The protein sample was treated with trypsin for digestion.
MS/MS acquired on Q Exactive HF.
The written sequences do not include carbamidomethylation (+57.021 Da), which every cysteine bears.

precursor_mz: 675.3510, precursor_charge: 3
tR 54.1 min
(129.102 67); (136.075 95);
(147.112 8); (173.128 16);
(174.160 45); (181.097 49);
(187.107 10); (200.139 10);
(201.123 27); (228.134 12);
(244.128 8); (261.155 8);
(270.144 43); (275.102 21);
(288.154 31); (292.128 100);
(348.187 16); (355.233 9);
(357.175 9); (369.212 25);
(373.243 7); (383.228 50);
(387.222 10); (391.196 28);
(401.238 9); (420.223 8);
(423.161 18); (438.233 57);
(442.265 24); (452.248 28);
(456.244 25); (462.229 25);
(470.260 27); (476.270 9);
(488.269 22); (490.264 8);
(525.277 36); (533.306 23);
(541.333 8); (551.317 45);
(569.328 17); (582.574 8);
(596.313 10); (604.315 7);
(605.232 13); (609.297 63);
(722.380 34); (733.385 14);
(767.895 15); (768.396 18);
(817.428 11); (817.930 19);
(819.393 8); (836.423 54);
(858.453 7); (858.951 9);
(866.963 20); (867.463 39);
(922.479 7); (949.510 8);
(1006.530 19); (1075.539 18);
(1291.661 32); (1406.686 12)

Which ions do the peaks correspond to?
129.102 y1-H2O; 136.075 immonium Y; 147.112 y1; 200.139 QV-CO internal; 228.134 QV internal; 244.128 y2-NH3; 261.155 y2; 275.102 b2-NH3; 292.128 b2; 348.187 y3; 391.196 b3; 442.265 VVKD internal; 456.244 PSTGL internal; 462.229 y4; 490.264 b4; 609.297 y5; 722.380 y6; 733.385 b6; 767.895 y14²⁺; 768.396 y14²⁺ isotope; 817.428 y15²⁺; 817.930 y15²⁺ isotope; 819.393 y7-NH3; 836.423 y7; 858.453 y16-NH3²⁺; 858.951 y16-NH3²⁺ isotope; 866.963 y16²⁺; 867.463 y16²⁺ isotope; 922.479 y17-NH3²⁺; 949.510 y8; 1006.530 y9; 1075.539 b10; 1291.661 y12; 1406.686 y13

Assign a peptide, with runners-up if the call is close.
YQVVKDPSTGLNLFNSNK (prob. 0.99)

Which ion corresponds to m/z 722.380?
The annotation at m/z 722.380 is y6, which stands for the last 6 residues (LFNSNK), charge 1+.